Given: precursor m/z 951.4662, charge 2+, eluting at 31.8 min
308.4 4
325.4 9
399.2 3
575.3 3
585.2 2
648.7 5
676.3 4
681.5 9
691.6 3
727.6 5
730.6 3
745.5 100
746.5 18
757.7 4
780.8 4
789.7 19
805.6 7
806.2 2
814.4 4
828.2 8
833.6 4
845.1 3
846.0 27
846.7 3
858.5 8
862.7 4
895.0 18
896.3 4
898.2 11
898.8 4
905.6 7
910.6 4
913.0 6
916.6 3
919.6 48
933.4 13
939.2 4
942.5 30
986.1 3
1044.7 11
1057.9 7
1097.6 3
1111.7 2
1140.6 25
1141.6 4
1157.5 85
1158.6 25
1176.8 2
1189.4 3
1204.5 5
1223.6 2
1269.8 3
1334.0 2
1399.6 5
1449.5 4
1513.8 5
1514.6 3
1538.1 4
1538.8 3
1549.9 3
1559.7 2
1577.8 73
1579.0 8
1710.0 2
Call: NPIPFEM[Oxidation]AQIPGPEM[Oxidation]AK
Match confidence: medium, 75%
Not ruled out: NPIPFEM[Oxidation]AQIP[Oxidation]GPEMAK (very low, 15%)
Measured neutral mass: 1900.918 Da
Peak labels (first sequence):
308.4,b3-NH3
325.4,b3
681.5,b6-NH3
727.6,y7-H2O
745.5,y7
746.5,y7 isotope
789.7,y14++
846.0,y15++
858.5,y8
916.6,b8
942.5,parent-H2O++
1044.7,b9
1140.6,b10-NH3
1141.6,b10-NH3 isotope
1157.5,b10
1158.6,b10 isotope
1204.5,y11
1577.8,y14

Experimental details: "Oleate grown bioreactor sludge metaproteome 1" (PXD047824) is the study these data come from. Shotgun metaproteomics and 16S rRNA gene sequencing were used to identify pathways and key microorganisms in anaerobic conversion of long-chain fatty acids by bioreactor sludge communities. Communities degrading saturated (stearate) and unsaturated (oleate) fatty acids were compared; this dataset holds gel fractions of the oleate-grown sludge. Conditions of this sample: organism: bioreactor sludge microbial community; material: anaerobic bioreactor sludge; treatment: oleate (C18:1); medium: oleate; extract: SDS-PAGE gel fraction, trypsin digest; method: nanoLC-MS/MS, LTQ-Orbitrap. The protein sample was treated with trypsin for digestion. MS2 fragmentation method: CID. Fragment masses are of low resolution, good to about 0.5 m/z.